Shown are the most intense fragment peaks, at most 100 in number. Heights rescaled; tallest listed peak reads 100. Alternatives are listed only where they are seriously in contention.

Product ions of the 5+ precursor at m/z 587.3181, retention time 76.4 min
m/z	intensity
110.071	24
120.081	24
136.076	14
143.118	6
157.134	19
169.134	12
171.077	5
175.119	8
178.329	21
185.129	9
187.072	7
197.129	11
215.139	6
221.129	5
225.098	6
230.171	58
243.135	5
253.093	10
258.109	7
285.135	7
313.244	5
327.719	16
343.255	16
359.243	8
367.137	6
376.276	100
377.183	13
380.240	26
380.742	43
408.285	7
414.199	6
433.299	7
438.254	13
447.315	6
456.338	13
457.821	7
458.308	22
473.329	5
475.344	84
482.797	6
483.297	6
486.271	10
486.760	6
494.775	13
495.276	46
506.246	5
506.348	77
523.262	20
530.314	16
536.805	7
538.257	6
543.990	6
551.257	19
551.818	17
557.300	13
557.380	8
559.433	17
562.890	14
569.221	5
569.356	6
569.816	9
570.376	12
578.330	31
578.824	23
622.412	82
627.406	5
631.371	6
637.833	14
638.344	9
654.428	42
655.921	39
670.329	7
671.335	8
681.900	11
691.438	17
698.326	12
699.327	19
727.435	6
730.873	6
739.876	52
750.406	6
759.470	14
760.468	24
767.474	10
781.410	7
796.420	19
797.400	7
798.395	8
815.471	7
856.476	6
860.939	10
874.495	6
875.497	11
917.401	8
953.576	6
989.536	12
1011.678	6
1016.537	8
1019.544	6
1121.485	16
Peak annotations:
* 175.119 = y1
* 359.243 = y3
* 458.308 = y4
* 557.380 = y5
* 654.428 = y6
* 327.719 = y6++
* 953.576 = y9
* 536.805 = b7++
* 637.833 = b9++
* 739.876 = b11++
* 796.420 = b12++
* 860.939 = b13++
* 730.873 = b11-H2O++
* 110.071 = Imm-H
* 120.081 = Imm-F
* 230.171 = intact tag
Best match: K[+229.1629]TFSHELSDFGLESTAGEIPVVAIR
ID confidence: 0.60
Other contenders: [+229.1629]-KTFSHELSDFGLESTAGEIPVVAIR [0.25]
The fragments leave the site open.
Precursor neutral mass: 2931.554 Da

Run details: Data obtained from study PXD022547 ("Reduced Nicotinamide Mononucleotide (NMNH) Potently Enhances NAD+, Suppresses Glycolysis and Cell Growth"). Taxon: Homo sapiens. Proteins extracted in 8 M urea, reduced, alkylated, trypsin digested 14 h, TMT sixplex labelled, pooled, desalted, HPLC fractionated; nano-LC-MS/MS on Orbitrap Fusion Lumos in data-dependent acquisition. Recorded for this sample: material: cultured cells. Digestion was done with trypsin. Data were collected with HCD fragmentation on Orbitrap Fusion Lumos.